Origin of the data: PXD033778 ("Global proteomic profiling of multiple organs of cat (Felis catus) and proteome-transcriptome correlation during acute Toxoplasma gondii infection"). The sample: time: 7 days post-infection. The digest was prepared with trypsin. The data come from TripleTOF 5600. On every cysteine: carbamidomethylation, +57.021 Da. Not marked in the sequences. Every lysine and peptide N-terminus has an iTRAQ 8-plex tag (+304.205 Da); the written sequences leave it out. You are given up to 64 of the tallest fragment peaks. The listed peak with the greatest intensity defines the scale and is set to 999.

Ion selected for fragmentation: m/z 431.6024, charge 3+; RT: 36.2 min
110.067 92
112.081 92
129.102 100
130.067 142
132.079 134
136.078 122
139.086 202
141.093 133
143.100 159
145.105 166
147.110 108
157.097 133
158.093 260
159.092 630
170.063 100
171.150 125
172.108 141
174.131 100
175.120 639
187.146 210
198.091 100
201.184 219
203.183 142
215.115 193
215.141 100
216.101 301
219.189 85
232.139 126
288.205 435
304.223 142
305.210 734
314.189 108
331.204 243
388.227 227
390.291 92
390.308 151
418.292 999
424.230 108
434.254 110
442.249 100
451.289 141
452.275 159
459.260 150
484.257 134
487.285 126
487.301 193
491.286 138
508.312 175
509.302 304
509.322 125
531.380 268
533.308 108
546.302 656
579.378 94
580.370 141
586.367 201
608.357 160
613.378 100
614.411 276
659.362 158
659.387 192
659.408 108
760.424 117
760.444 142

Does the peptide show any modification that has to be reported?
None.

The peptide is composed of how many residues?
Peptide length = 10 residues.

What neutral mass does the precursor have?
(m/z − 1.00728) × 3 = 1291.785 Da.

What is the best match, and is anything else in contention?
{"FGVVVVGVGR": "99%"}

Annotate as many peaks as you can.
305.210 [cleaved tag], 175.120 [y1], 509.302 [b2], 158.093 [y1-NH3], 331.204 [y3], 388.227 [y4], 586.367 [y6], 215.115 [y2-NH3], 487.301 [y5], 452.275 [b1], 580.370 [a3], 491.286 [b2-H2O], 232.139 [y2]

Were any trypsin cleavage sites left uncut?
Zero.